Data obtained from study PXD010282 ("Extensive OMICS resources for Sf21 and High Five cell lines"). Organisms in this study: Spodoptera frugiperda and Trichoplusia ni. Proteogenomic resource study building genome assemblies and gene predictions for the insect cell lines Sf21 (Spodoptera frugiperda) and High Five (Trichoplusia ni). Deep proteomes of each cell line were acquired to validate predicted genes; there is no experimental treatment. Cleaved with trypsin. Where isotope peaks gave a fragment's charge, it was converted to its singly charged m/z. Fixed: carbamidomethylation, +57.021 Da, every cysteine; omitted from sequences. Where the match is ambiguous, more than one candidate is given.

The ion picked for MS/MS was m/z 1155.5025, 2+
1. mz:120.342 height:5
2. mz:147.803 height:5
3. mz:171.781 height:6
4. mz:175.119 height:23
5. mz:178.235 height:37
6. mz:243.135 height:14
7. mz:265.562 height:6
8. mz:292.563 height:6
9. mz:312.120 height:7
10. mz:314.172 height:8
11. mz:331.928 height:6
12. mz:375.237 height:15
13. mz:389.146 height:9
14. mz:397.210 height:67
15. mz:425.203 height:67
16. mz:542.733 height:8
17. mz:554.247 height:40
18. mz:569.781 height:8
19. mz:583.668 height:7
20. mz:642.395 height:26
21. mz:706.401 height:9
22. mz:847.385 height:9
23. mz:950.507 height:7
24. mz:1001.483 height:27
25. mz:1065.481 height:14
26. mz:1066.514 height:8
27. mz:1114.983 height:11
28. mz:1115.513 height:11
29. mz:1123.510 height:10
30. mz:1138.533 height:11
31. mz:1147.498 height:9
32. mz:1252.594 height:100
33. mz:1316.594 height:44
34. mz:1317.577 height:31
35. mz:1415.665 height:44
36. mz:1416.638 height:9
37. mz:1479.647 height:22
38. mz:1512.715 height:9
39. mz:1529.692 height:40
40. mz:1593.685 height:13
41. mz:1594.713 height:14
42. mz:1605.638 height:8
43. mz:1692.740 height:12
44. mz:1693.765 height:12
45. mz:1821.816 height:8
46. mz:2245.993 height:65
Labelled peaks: y1 175.119; y3 375.237; y6 706.401; y9 1065.481; y12 1316.594; y13 1479.647; y14 1593.685; b3 312.120; b4 425.203; b5 554.247; y6-CH4SO 642.395; y12-CH4SO 1252.594; y13-CH4SO 1415.665; y14-CH4SO 1529.692; y16-CH4SO 1821.816; a4 397.210; precursor-CH4SO^2 1123.510; EAI internal 314.172
Potential peptides:
#1 [Gln->pyro-Glu]-QEAIEYNYGGHDEDM[Oxidation]ALTVR: almost certain
Modified residues: cyclisation to pyroglutamate on the N-terminus and oxidation on M15
Precursor error: -0.1 ppm
Bond coverage: 10 of 19
Protein: Ubiquitin carboxyl-terminal hydrolase 7 (LOC113492018, A0A7E5V9X9)
Protein positions: 507-526
Taxon: Trichoplusia ni
Neutral mass: 2308.990 Da